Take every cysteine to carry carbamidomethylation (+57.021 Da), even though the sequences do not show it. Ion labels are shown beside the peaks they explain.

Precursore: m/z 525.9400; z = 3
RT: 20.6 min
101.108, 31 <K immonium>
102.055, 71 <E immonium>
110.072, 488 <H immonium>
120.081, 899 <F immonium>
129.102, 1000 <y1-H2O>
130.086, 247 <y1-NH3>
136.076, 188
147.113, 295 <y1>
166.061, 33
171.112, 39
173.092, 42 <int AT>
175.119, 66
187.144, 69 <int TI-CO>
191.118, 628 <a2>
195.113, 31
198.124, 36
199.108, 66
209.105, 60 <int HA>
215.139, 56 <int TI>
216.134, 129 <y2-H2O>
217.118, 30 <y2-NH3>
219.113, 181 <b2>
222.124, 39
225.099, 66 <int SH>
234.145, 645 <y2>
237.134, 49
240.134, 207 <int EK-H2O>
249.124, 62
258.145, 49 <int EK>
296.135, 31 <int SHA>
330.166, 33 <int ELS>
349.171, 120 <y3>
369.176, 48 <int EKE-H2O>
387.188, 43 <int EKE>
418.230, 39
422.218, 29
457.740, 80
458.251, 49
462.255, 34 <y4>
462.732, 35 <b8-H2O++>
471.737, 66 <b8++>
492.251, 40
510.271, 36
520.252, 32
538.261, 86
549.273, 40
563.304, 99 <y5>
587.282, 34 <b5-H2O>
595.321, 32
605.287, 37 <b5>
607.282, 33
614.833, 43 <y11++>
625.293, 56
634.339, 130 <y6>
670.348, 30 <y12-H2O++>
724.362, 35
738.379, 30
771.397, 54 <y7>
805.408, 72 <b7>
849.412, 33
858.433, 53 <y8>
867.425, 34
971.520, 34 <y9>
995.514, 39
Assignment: AFEKELSHATIDSK (0.99)
Calculated monoisotopic mass: 1574.7940 Da; Error: +2.6 ppm; Intensity explained: 82%; Organism: Homo sapiens; Order not shown by the fragments: A1-F2, K4-E5

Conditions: The biological material was derived from Homo sapiens. The study profiles proteomes of primary human endothelial cells and fibroblasts activated with interleukin 1-beta, fractionated into secreted, cytoplasmic and nuclear proteins, to define cell type-specific inflammatory signatures. This dataset holds the cytoplasmic fraction of untreated (control) normal human dermal fibroblasts, with biological and technical replicates. Conditions of this sample: material: primary fibroblasts; treatment: untreated control; extract: cytoplasmic fraction; method: LC-MS/MS data-dependent, Q Exactive, label-free. Digestion: trypsin. Fragmentation used: HCD.